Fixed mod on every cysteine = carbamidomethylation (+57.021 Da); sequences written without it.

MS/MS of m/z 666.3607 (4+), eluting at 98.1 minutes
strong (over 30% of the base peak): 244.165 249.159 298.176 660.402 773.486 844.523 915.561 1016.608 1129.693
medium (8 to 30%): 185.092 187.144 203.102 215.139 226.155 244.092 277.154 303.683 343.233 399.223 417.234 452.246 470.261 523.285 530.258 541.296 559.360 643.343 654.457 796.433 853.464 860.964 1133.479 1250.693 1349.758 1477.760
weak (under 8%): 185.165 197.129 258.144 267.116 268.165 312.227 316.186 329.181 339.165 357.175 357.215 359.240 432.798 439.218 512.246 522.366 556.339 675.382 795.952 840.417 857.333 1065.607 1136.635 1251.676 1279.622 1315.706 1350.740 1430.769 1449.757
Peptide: NKEASIQSVN(deam)GAIVNALRPFLYEK - tentative
Precursor neutral mass: 2661.414 Da
Fragment matches: [(439.218, "y3 +YEK"), (796.433, "y6 +PFL"), (1065.607, "y8 +LR"), (1136.635, "y9 +A"), (1250.693, "y10 +N"), (1349.758, "y11 +V"), (675.382, "y11++"), (795.952, "y14++ +GAI"), (853.464, "y15++ +N(deam)"), (530.258, "b5"), (643.343, "b6 +I"), (258.144, "y2-H2O"), (512.246, "b5-H2O"), (840.417, "b8-H2O")]

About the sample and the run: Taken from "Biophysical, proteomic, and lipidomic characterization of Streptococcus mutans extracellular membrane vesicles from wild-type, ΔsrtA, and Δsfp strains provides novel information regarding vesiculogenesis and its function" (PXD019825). The sample is from Streptococcus mutans serotype C. Protease for the digest: trypsin. Source instrument: Q Exactive HF.